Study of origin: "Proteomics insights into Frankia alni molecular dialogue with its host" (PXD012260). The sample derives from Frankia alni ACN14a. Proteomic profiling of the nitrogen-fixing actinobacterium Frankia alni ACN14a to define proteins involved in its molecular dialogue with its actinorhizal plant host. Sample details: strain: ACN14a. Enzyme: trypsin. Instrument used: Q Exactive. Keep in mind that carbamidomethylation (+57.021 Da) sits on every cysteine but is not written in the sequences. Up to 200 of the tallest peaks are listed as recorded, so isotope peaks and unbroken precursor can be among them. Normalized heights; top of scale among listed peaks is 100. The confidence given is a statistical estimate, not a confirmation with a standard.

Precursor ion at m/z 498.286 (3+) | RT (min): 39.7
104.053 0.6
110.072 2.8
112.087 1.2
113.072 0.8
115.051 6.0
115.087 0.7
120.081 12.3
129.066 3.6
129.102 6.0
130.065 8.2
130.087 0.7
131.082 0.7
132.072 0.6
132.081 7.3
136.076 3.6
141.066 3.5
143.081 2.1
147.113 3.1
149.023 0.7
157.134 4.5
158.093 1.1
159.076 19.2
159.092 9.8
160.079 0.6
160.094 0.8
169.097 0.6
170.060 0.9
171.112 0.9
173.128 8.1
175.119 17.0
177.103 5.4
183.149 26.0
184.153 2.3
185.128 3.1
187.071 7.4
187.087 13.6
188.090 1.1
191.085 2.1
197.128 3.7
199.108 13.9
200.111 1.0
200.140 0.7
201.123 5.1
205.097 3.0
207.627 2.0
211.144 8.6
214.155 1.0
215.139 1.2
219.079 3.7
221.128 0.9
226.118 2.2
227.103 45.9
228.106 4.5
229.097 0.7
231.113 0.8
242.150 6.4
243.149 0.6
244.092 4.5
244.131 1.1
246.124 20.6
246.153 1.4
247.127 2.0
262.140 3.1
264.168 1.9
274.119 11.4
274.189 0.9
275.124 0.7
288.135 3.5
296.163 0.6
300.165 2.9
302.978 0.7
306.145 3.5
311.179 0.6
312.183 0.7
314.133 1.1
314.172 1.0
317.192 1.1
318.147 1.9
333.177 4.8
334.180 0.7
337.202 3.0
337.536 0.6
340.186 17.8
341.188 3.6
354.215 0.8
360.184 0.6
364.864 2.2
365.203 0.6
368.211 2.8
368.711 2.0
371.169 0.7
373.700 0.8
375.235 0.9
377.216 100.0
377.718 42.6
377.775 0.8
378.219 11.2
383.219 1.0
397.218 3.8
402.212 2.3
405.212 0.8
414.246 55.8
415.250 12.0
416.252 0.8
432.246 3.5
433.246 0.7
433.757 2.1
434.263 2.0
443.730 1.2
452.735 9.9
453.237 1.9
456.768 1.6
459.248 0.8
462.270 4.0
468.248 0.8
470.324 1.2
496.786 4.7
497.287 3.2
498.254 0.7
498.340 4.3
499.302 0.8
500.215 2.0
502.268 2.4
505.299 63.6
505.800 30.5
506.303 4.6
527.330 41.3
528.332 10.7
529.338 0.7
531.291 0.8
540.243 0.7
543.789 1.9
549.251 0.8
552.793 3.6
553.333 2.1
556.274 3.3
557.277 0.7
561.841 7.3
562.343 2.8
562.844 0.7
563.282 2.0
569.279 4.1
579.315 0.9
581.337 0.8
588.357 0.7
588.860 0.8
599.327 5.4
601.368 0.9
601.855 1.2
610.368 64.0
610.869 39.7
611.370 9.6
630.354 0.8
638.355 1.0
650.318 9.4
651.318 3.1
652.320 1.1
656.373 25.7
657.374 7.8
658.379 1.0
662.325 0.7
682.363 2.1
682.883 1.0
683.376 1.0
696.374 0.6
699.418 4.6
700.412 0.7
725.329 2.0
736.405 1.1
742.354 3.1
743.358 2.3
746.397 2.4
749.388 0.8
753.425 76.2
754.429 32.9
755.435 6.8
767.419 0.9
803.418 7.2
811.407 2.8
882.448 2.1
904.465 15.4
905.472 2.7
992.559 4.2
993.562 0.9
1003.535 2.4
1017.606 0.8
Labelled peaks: {"112.09": "imm R-NH3", "158.09": "y1-NH3", "159.09": "imm W", "160.09": "imm W isotope", "175.12": "y1", "246.12": "a2", "247.13": "a2 isotope", "274.12": "b2", "274.19": "y2", "275.12": "b2 isotope", "371.17": "b3", "375.24": "y3", "456.77": "y8++", "505.30": "y9++", "505.80": "y9++ isotope", "506.30": "y9++ 2nd isotope", "553.33": "y10-NH3++", "561.84": "y10++", "562.34": "y10++ isotope", "562.84": "y10++ 2nd isotope", "601.37": "y11-H2O++", "601.86": "y11-NH3++", "610.37": "y11++", "610.87": "y11++ isotope", "611.37": "y11++ 2nd isotope", "699.42": "y6", "992.56": "y9-NH3", "993.56": "y9-NH3 isotope"}
ID: SWPLPGRPQVTVR
Estimated confidence: confident
Runners-up: none
Elemental formula: C68H109N21O17
Explained intensity: 25%
Bonds covered: 8 of 12
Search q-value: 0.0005
From protein: Acyltransferase (FRAAL3756, Q0RJB3)
Residues: 152-164
Measured neutral mass: 1491.836 Da
Another precursor seems to contribute: AGLPELPAAR, 2+, precursor 497.79. Ions: b2 129.07, b3 242.15, y3 317.19, y4 414.25, b5 468.25, y5 527.33, y6 656.37, y7 753.43